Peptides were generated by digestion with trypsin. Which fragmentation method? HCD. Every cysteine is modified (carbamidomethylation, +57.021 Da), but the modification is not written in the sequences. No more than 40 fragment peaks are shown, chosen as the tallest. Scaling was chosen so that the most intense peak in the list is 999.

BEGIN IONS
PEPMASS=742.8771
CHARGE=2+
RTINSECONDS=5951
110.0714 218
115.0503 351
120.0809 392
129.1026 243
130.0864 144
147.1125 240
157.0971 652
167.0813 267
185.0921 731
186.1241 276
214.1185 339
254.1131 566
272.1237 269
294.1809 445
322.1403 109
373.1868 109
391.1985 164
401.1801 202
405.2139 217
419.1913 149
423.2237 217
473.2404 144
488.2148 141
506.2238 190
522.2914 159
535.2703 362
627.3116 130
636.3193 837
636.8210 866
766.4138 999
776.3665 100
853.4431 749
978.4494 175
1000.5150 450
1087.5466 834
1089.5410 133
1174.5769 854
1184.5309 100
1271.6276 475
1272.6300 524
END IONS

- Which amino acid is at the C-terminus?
  Lysine, symbol K.

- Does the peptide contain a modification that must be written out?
  Yes, this peptide carries carbamylation on the N-terminus.

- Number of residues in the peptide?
  Residues: 13.

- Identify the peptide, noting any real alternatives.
  [+43.0058]-AVPSSFSPFVEFK (near certain, 99%)

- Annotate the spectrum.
  115.0503: b1; 120.0809: imm F; 129.1026: y1-18; 130.0864: y1-17; 147.1125: y1; 157.0971: internal-PS-28; 167.0813: internal-PS-18; 185.0921: internal-PS; 186.1241: a2; 214.1185: b2; 254.1131: internal-PSS-18; 272.1237: internal-PSS; 294.1809: y2; 322.1403: internal-SSF; 405.2139: y3-18; 419.1913: internal-PSSF; 423.2237: y3; 473.2404: internal-PFVE; 506.2238: internal-PSSFS; 522.2914: y4; 535.2703: y9-18^2+; 627.3116: y11-18^2+; 636.3193: y11^2+; 636.8210: y11^2+ isotope; 766.4138: y6; 853.4431: y7; 1000.5150: y8; 1087.5466: y9; 1174.5769: y10; 1271.6276: y11; 1272.6300: y11 isotope

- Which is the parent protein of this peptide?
  Nuclear factor related to kappa-B-binding protein (NFRKB, Q6P4R8), residues 440 to 452.